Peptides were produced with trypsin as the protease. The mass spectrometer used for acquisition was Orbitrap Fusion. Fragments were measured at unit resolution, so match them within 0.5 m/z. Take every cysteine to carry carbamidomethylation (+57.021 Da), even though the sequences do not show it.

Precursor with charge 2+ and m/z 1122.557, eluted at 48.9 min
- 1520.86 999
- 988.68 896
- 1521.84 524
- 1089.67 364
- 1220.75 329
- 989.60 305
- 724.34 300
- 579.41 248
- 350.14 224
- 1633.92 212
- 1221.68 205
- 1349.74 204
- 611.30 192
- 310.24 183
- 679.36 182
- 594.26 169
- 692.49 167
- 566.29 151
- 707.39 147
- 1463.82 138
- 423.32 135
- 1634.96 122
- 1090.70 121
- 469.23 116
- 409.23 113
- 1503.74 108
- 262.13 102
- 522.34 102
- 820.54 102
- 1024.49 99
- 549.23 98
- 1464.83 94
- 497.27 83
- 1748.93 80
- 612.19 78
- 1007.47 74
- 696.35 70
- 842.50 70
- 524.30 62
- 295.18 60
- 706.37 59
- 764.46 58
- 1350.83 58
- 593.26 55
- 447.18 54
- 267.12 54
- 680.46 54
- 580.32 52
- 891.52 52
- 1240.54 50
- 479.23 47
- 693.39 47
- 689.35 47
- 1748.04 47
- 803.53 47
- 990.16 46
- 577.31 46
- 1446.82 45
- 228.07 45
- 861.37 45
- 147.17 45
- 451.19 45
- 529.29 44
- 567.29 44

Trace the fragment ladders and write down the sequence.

Precursor m/z 1122.557 at 2+ works out to 2243.099 Da neutral mass.

Reading from the C-terminal end, the y series starts at water plus a proton (19.018):
y1 147.17: +128.15 = K/Q
y2 310.24: +163.07 = Y
y3 423.32: +113.08 = L/I
y4 522.34: +99.02 = V
y5 579.41: +57.07 = G
y6 692.49: +113.08 = L/I
y7 820.54: +128.05 = K/Q
y8 891.52: +70.98 = A
y9 988.68: +97.16 = P
y10 1089.67: +100.99 = T
y11 1220.75: +131.08 = M
y12 1349.74: +128.99 = E
y13 1463.82: +114.08 = N
y14 1520.86: +57.04 = G
y15 1633.92: +113.06 = L/I
y16 1748.04: +114.12 = N
Whole peptide (MH+) minus the last y ion: 496.07 = an unassigned stretch

The b-ion series, read from the N-terminus, with a start of 1.007 (one proton):
b(n) 350.14: +349.13 = a gap consistent with W + Y
b(n) 497.27: +147.13 = F
b(n) 611.30: +114.03 = N
b(n) 724.34: +113.04 = L/I
b(n) 1024.49: +300.15 = a gap consistent with H + Y, or N + W

What the steps support is <gap 349.13>FNLGNEMTPA(K/Q)LGVLY(K/Q); they leave the rest open. Any L could be I.

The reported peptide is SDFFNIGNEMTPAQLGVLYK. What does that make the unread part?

Gap 349.13 -> SDF (349.127)
Total: 2243.093 Da calculated, 2243.099 Da from the precursor.

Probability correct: 0.99
What each peak is: {"y(14)": 1520.86, "y(9)": 988.68, "y(14) isotope": 1521.84, "y(10)": 1089.67, "y(11)": 1220.75, "y(9) isotope": 989.60, "b(6)": 724.34, "y(5)": 579.41, "b(3)": 350.14, "y(15)": 1633.92, "y(11) isotope": 1221.68, "y(12)": 1349.74, "b(5)": 611.30, "y(2)": 310.24, "b(5)-17": 594.26, "y(6)": 692.49, "b(6)-17": 707.39, "y(13)": 1463.82, "y(3)": 423.32, "y(15) isotope": 1634.96, "y(10) isotope": 1090.70, "a(4)": 469.23, "y(14)-17": 1503.74, "y(4)": 522.34, "y(7)": 820.54, "b(9)": 1024.49, "y(13) isotope": 1464.83, "b(4)": 497.27, "b(5) isotope": 612.19, "b(9)-17": 1007.47, "a(6)": 696.35, "b(6)-18": 706.37, "b(7)-17": 764.46, "y(12) isotope": 1350.83, "b(5)-18": 593.26, "y(5) isotope": 580.32, "y(8)": 891.52, "b(4)-18": 479.23, "y(6) isotope": 693.39, "y(16)": 1748.04, "y(7)-17": 803.53, "y(13)-17": 1446.82, "y(1)": 147.17}